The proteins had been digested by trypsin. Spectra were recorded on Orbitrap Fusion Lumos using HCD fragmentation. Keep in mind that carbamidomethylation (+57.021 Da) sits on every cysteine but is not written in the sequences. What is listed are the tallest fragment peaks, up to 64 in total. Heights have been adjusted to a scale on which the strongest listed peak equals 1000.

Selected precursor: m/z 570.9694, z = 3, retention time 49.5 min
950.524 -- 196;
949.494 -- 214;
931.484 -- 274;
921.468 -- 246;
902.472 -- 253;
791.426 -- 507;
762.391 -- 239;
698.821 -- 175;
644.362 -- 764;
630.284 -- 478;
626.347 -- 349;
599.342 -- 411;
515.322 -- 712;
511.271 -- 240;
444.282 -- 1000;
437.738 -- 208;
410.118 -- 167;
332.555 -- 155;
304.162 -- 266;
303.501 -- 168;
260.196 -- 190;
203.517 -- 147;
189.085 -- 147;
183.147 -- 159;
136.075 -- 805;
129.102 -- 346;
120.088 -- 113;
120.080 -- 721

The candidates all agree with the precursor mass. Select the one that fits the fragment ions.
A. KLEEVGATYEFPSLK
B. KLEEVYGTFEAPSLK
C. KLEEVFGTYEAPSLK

Candidate B, KLEEVYGTFEAPSLK.

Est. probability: 99%
Ion assignments:
120.080: imm(F)
129.102: y1-H2O
136.075: imm(Y)
260.196: y2
437.738: y8-H2O²⁺
444.282: y4
515.322: y5
599.342: b5
626.347: y6-H2O
644.362: y6
762.391: b6
791.426: y7
902.472: b8-H2O
931.484: y9-H2O
949.494: y9